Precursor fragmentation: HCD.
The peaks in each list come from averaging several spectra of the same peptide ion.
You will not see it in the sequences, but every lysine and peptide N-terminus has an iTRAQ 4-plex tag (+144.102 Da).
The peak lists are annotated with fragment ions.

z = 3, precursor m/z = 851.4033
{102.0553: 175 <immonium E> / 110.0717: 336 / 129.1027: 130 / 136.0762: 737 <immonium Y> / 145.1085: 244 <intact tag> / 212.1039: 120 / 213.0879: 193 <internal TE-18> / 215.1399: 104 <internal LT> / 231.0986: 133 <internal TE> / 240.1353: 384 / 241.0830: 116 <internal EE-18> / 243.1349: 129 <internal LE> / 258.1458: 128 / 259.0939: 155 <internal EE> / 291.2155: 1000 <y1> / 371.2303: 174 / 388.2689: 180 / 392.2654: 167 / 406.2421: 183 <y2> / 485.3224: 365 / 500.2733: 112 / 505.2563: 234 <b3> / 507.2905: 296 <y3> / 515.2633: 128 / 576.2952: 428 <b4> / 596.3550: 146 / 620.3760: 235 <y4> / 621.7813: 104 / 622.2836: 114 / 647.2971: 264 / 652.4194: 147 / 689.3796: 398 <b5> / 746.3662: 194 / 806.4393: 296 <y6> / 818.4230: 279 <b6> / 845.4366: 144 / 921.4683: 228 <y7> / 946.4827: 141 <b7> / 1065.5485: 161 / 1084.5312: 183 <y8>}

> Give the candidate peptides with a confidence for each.
1) M[+15.9949]NVALEQTEEYYDGELTDK (very strong)